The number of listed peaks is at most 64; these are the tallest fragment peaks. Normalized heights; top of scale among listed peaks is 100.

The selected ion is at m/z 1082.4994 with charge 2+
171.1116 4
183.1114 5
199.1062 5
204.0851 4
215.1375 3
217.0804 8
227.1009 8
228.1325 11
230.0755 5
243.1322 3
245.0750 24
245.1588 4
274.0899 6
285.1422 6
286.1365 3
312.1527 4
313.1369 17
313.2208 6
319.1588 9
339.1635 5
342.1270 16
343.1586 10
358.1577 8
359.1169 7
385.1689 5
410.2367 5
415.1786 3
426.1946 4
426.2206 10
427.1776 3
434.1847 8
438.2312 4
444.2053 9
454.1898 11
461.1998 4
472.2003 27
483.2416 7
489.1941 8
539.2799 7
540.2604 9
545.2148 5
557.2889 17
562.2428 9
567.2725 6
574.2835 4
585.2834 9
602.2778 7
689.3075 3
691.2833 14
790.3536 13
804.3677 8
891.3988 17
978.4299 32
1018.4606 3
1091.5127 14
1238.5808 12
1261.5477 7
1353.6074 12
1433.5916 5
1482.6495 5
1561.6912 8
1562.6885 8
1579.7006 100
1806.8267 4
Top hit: DELGGLPEDFLSSLEQDGDK - very strong, 99%
Mods: none
Chemical formula: C92H142N22O38
Error: -0.6 ppm
Source protein: Thimet oligopeptidase (THOP1, A0A671VJU2)
Position in protein: 225-244
Organism: Sparus aurata
Ion assignments: int. LG = 171.1116 | int. PE-28 = 199.1062 | int. EL-28 = 215.1375 | a(2) = 217.0804 | int. PE = 227.1009 | int. LGG = 228.1325 | int. EL = 243.1322 | b(2) = 245.0750 | y(3) = 319.1588 | int. PED = 342.1270 | b(3) = 358.1577 | b(4) = 415.1786 | y(4) = 434.1847 | a(5) = 444.2053 | b(5)-18 = 454.1898 | b(5) = 472.2003 | int. PEDF = 489.1941 | y(5)-17 = 545.2148 | a(6) = 557.2889 | y(5) = 562.2428 | b(6)-18 = 567.2725 | b(6) = 585.2834 | int. PEDFL = 602.2778 | int. PEDFLS = 689.3075 | y(6) = 691.2833 | y(14)^2+ = 790.3536 | y(7) = 804.3677 | y(8) = 891.3988 | y(9) = 978.4299 | y(10) = 1091.5127 | y(11) = 1238.5808 | y(12) = 1353.6074 | y(13) = 1482.6495 | y(14)-18 = 1561.6912 | y(14)-18 isotope = 1562.6885 | y(14) = 1579.7006 | y(17) = 1806.8267

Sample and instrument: The sample is from Sparus aurata. Conditions of this sample: material: skin mucus; treatment: hypoxia. Proteins were digested with trypsin. Source instrument: Q Exactive.